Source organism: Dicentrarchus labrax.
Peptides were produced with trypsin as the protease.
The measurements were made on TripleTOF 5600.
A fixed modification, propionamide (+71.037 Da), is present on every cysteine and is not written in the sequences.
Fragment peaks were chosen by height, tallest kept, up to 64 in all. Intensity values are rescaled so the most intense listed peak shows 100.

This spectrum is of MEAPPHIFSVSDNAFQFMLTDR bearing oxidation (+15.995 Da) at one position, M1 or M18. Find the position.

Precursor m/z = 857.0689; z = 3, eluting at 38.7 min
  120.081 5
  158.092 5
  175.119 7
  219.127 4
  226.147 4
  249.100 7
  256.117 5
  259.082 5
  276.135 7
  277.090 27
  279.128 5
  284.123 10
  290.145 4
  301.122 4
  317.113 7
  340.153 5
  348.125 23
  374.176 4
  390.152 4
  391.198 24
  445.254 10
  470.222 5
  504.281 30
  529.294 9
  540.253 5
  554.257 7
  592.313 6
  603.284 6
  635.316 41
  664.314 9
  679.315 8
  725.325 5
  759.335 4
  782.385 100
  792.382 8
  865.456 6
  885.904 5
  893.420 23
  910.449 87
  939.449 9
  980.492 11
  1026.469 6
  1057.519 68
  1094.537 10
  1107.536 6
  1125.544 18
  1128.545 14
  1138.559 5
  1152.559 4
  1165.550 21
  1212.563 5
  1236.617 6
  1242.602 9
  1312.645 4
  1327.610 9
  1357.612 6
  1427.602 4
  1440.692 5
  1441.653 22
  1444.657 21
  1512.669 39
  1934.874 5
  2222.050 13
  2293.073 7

Agreement with y6 at 782.385, y7 at 910.449 and y8 at 1057.519 is found for M1 but not for M18. The modification is located at M1, i.e. M[Oxidation]EAPPHIFSVSDNAFQFMLTDR.

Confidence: almost certain, 99%
Marked peaks: 782.385 is y6, 910.449 is y7, 1057.519 is y8, 635.316 is y5, 1512.669 is b14, 504.281 is y4, 277.090 is b2, 391.198 is y3, 893.420 is y7-NH3, 348.125 is b3, 1441.653 is b13, 1444.657 is y12, 1125.544 is b10, 1128.545 is y9, 2222.050 is y19, 445.254 is int(PPHI), 284.123 is b3-CH4SO, 1242.602 is y10, 664.314 is b12^2, 939.449 is b8, 1327.610 is b12, 792.382 is b7, 679.315 is y11^2, 276.135 is int(FQ), 554.257 is b10-H2O^2, 175.119 is y1, 2293.073 is y20, 1357.612 is y11, 1026.469 is b9, 1107.536 is b10-H2O, 885.904 is b16-NH3^2, 1138.559 is y20-NH3^2, 470.222 is b8^2, 158.092 is y1-NH3, 1934.874 is b17, 1212.563 is b11, 120.081 is F immonium, 340.153 is b6^2, 290.145 is y2, 1427.602 is y12-NH3